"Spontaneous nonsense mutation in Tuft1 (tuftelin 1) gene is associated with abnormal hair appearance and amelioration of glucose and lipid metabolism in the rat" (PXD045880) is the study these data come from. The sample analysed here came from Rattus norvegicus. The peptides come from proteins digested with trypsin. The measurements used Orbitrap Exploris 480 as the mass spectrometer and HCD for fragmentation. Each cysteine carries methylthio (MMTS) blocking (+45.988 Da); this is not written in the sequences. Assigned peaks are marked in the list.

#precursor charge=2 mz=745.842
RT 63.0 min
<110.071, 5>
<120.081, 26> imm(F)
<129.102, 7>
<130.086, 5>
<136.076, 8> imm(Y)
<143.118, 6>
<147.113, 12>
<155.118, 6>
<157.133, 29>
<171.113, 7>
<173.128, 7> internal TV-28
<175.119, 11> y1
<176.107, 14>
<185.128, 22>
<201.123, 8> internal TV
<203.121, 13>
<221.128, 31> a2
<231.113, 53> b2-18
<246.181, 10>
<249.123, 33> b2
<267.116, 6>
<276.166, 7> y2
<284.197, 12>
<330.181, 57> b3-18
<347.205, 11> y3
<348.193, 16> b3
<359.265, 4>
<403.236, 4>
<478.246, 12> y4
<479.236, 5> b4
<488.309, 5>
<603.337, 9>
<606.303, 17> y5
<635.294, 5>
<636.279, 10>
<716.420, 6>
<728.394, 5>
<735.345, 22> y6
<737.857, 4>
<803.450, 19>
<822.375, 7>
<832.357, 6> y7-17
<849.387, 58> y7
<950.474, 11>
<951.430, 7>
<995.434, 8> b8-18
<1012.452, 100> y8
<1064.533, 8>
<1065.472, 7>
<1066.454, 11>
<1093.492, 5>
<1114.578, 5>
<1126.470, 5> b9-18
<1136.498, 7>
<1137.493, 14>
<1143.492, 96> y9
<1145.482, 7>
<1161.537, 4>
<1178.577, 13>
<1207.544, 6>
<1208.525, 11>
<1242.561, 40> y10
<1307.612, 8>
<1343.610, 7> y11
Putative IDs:
* FTVMYNEQMATR, probability 99%
Chemical formula: C64H99N17O20S2
Cleavages seen: 11 of 11
Observed mass: 1489.669 Da
Order not shown by the fragments: none
Probably mixed in: ALENNM[+15.9949]SLDEIVK (2+, m/z 746.37): y1 147.113, b2 185.128, y2 246.181, y3 359.265, y4 488.309, y5 603.337, y6 716.420, y7 803.450, y9 1064.533, y10 1178.577, y11 1307.612